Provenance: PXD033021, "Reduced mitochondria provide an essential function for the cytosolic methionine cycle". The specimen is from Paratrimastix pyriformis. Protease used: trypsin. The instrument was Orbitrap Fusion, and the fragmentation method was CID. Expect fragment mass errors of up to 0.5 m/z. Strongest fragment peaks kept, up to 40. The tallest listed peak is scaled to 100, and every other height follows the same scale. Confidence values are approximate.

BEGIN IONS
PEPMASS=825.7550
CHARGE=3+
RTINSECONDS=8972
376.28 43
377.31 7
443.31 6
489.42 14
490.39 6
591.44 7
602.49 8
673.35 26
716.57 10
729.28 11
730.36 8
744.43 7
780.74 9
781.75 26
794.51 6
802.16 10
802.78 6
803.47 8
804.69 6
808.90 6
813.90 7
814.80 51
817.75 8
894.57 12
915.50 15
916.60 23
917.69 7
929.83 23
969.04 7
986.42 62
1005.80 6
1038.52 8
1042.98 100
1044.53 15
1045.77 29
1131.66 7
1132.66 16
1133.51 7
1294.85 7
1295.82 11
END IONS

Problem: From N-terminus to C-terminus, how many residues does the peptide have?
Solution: A total of 18 residues.

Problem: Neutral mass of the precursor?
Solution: 2474.243 Da, found by subtracting 1.00728 from the m/z and multiplying the difference by 3.

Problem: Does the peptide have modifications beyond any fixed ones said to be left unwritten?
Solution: Yes, a TMT 6/10/11-plex tag on the N-terminus.

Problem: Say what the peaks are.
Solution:
| m/z | ion |
|---|---|
| 729.28 | y6 |
| 1044.53 | y8 +EW |
| 591.44 | y9++ +H |
| 443.31 | b2 +[TMT6plex]-VN |
| 1131.66 | b8 |
| 716.57 | b10++ or y17+++ |
| 780.74 | y12++ or b11++ |
| 915.50 | y7 or b6 |
| 929.83 | b13-H2O++ or b13-NH3++ |

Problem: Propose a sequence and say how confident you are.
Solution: [TMT6plex]-VNPFDITDYHEWEQAIIR
ID confidence: near certain

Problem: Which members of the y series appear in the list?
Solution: y6, y8 and y9.

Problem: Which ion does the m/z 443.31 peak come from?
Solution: What appears at m/z 443.31 is b2, namely the first 2 residues (VN), charge 1+.

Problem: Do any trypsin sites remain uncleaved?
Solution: No site was missed.